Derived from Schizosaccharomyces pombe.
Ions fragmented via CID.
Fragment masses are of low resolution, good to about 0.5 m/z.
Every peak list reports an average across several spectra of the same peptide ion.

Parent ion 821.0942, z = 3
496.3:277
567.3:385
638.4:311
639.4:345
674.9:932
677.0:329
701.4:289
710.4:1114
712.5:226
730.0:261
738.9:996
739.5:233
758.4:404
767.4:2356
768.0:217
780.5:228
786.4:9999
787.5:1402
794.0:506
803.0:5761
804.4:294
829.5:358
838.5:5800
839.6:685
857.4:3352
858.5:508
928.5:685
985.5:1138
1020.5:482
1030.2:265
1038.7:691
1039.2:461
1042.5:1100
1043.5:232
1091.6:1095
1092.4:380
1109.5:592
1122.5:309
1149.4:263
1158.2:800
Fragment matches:
b16++: 639.4
b17++: 674.9
y16++: 677.0
b18-H2O++: 701.4
b18++: 710.4
y17++: 712.5
b19-H2O++: 730.0
b19++ or y18-H2O++: 738.9
b20-H2O++: 758.4
b20++: 767.4
y8: 786.4
y8 isotope: 787.5
b21-H2O++: 794.0
b21++: 803.0
b22-H2O++: 829.5
b22++: 838.5
y9: 857.4
y9 isotope: 858.5
y10: 928.5
y11: 985.5
b13-H2O: 1020.5
b13: 1038.7
y26++: 1039.2
y12: 1042.5
y12 isotope: 1043.5
b14-H2O: 1091.6
b14-H2O isotope: 1092.4
b14: 1109.5
b29++: 1158.2
Suggested sequence: LATVPSGGAAAAAAPAAAGGAAPAAEEAAK (0.90)
Mods: none
Elemental formula: C105H173N31O37
Calculated monoisotopic mass: 2460.2609 Da
Protein match: Large ribosomal subunit protein P2C (rpp203, O14317)
Order taken from the database: L1-V4, P5-A13, P15-A16, P23-A29